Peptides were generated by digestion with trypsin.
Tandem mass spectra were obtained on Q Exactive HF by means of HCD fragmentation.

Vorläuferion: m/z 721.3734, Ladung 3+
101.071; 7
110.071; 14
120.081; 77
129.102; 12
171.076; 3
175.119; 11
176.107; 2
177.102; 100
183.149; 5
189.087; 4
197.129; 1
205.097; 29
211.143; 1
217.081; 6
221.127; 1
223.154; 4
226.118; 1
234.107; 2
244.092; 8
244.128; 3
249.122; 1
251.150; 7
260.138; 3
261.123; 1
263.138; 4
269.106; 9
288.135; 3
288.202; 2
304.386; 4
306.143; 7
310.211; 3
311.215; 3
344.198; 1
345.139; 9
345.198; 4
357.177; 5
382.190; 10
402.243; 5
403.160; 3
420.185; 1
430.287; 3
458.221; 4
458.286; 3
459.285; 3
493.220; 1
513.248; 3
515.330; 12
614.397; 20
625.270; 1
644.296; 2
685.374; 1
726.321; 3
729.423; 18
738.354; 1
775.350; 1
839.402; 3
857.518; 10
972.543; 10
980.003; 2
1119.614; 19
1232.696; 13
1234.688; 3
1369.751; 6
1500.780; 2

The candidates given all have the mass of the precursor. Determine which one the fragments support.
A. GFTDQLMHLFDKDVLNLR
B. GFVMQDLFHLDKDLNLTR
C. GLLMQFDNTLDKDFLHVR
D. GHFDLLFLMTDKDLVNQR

Option A.

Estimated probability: 99%
Fragment annotation:
101.071	imm Q
110.071	imm H
120.081	imm F
175.119	y1
177.102	a2
189.087	int TD-CO
205.097	b2
217.081	int TD
221.127	int FT-CO
223.154	int HL-CO
244.092	int DQ
244.128	int DK
249.122	int FT
251.150	int HL
269.106	int MH
288.135	b3-H2O
288.202	y2
306.143	b3
345.139	int TDQ
357.177	int DQL
382.190	int LMH
402.243	y3
403.160	b4-H2O
458.221	int TDQL
513.248	b9-H2O++
515.330	y4
614.397	y5
644.296	b6-H2O
685.374	y11++
729.423	y6
857.518	y7
972.543	y8
1119.614	y9
1232.696	y10
1369.751	y11
1500.780	y12